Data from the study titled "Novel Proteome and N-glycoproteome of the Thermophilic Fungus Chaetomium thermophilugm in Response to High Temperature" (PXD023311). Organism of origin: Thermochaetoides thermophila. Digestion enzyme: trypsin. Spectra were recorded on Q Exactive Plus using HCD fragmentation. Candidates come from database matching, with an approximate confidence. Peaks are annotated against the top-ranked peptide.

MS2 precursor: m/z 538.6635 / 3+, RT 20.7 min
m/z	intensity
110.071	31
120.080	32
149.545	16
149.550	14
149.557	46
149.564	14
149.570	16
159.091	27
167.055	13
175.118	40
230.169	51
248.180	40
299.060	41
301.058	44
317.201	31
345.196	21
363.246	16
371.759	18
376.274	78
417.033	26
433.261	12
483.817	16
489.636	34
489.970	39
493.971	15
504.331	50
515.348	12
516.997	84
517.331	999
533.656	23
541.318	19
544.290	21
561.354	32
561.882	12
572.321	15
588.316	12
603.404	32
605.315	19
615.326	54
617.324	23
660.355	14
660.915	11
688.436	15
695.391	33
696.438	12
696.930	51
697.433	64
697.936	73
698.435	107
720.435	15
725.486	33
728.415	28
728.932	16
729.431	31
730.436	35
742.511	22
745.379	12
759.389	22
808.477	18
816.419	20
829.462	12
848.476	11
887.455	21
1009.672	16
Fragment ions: y1 +R at 175.118 | y4 +PIK(tmt) at 742.511 | y4²⁺ at 371.759 | y7 +PGL at 1009.672 | y8²⁺ +L at 561.882 | b1 +(tmt)-D at 345.196 | b3 +M(ox)L at 605.315 | b5 +PG at 759.389 | b9²⁺ at 720.435 | y2-NH3 at 515.348 | y4-NH3 at 725.486 | y4-NH3²⁺ at 363.246 | b3-CH4SO at 541.318 | b5-CH4SO at 695.391 | b6-CH4SO at 808.477 | a1 at 317.201 | parent-CH4SO³⁺ at 517.331 | intact tag at 230.169
Proposed peptides:
#1 (tmt)-DM(ox)LPGLPIK(tmt)R 0.90
Calculated monoisotopic mass: 1612.9740 Da
Precursor mass error: -3.3 ppm
Matched intensity: 49%
Backbone bonds with an ion: 6 of 9
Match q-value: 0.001
Protein match: ATP-dependent RNA helicase (CTHT_0033080, G0S5I5)
Taxon: Chaetomium thermophilum